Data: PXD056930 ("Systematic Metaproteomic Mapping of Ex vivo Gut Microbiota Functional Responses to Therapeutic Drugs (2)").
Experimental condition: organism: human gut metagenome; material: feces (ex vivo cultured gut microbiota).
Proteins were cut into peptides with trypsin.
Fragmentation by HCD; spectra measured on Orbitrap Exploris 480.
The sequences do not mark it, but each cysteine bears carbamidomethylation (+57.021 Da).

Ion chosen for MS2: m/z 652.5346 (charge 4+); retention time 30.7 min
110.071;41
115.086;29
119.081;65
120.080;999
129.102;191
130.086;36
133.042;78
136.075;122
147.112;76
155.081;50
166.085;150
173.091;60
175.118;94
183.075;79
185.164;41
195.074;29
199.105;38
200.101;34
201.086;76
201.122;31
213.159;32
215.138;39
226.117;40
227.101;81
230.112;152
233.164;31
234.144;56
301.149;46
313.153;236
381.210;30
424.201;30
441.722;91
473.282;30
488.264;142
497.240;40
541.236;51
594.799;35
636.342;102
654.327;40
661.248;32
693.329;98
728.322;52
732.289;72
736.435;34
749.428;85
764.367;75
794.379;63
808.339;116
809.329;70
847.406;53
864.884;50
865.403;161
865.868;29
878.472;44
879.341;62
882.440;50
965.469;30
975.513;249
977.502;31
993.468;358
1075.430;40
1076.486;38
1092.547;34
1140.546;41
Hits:
  NKECEAFICNCDRNAAICFSK 0.90
Formula: C106H167N33O36S4; Monoisotopic mass: 2606.1134 Da; Matched intensity: 34%; Backbone bonds with an ion: 10 of 20; Residues the ladder does not order: N1-E5, N10-A16
What each peak is:
120.080  immonium F
129.102  y1-H2O
130.086  y1-NH3
133.042  immonium C(cam)
147.112  y1
226.117  b2-NH3
234.144  y2
381.210  y3
541.236  y4
654.327  y5
661.248  b5
728.322  y12^2
732.289  b6
808.339  y13^2
864.884  y14^2
Apparently also in the isolation window: EAEPEIYNAIR (2+, m/z 652.83): y1 175.118, b2 201.086, y4 473.282, y5 636.342, y6 749.428, y7 878.472